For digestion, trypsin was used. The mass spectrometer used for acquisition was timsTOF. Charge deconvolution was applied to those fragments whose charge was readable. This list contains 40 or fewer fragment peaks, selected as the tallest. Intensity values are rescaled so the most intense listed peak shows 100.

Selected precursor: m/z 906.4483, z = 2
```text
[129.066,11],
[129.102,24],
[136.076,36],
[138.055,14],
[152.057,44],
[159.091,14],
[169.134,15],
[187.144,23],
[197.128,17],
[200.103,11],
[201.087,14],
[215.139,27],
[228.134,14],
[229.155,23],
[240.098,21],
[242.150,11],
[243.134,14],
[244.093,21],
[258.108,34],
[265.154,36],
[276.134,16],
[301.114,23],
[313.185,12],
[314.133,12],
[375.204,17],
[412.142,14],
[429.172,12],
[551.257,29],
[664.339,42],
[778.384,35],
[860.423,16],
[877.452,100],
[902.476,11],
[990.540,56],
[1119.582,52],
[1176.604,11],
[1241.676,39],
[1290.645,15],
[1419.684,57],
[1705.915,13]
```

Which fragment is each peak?
265.15 is y2, 551.26 is b5, 664.34 is b6, 778.38 is b7, 877.45 is b8, 990.54 is b9, 1119.58 is b10, 1176.60 is b11, 1290.65 is b12, 1419.68 is b13, 375.20 is y3-H2O, 860.42 is b8-NH3, 215.14 is int. LE-CO, 228.13 is int. NI, 240.10 is int. EQ-H2O, 243.13 is int. LE, 244.09 is int. NE, 258.11 is int. EQ, 276.13 is int. QF, 301.11 is int. EGN, 429.17 is int. GNEQ

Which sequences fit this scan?
LGEHNINVLEGNEQFV, confident

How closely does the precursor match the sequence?
Computed m/z 906.4498, giving -1.6 ppm error.

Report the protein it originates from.
Anionic trypsin-2 (Prss2, P07146), residues 73 to 88 (other genes whose proteins hold it: 4).

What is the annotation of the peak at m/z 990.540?
That's b9 at m/z 990.540, in other words the first 9 residues (LGEHNINVL), charge 1+.